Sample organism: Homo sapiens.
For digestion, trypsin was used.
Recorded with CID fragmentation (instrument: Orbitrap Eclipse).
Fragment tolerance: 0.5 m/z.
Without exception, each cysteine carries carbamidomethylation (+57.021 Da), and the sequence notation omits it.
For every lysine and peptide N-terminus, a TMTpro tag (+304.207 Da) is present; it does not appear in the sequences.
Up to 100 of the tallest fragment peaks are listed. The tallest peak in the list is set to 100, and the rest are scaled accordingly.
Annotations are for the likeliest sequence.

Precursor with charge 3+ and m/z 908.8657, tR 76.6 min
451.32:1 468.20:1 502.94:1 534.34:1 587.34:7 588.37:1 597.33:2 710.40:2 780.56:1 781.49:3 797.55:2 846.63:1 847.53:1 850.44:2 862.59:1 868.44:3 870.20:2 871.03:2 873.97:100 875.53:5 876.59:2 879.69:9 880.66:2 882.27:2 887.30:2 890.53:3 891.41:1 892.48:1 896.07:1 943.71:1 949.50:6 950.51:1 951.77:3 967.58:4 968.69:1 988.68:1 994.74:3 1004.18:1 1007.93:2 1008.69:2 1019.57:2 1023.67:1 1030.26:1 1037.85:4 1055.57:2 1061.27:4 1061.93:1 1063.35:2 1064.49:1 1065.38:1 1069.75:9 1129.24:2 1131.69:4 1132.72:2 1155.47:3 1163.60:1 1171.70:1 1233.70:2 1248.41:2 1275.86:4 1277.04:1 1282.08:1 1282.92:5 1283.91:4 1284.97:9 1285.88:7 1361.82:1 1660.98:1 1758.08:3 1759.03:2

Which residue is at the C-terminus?
Arginine, symbol R.

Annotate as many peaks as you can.
1069.75 b14++ | 879.69 y13++ | 587.34 y5 | 949.50 b6-H2O | 967.58 b6 | 1275.86 b18++ | 1758.08 y13 | 868.44 b5 | 1233.70 y8 | 710.40 b3 | 597.33 b2 | 1019.57 y6 | 850.44 b5-H2O | 1759.03 y13 M+1 | 1660.98 y12 | 968.69 b6 M+1 | 1361.82 y9 | 588.37 y5 M+1 | 950.51 b6-H2O M+1

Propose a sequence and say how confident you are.
YEIASVPVSLQTLKPVTDR [0.99]

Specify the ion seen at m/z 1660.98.
m/z 1660.98: y12, the last 12 residues (VSLQTLKPVTDR), charge 1+.

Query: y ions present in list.
y5, y6, y8, y9, y12 and y13.